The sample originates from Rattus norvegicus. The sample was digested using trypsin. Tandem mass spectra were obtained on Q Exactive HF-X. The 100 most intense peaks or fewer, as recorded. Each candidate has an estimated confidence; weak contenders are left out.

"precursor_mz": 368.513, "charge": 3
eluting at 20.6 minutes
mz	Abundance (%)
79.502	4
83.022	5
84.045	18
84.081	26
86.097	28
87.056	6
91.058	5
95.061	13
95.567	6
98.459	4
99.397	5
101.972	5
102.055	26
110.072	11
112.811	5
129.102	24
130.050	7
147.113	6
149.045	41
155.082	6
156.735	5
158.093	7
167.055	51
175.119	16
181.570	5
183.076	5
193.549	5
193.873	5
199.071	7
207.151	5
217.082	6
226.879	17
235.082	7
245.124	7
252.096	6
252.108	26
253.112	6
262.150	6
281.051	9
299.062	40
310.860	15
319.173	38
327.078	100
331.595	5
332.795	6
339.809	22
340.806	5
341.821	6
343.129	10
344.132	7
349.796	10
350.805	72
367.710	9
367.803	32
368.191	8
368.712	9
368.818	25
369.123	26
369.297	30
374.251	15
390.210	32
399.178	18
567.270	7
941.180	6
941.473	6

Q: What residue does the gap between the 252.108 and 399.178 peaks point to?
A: Peak-to-peak difference 147.070; matches phenylalanine (F), residue mass 147.068.

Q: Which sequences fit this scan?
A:
  NHFVSEAGSR (confident)

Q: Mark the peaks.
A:
84.045	imm E-H2O
87.056	a1+
102.055	imm E
110.072	imm H
158.093	y1-NH3+
175.119	y1+
235.082	b2-NH3+
245.124	y2-NH3+
252.108	b2+
253.112	b2+ M+1
262.150	y2+
319.173	y3+
390.210	y4+
399.178	b3+
567.270	b5-H2O+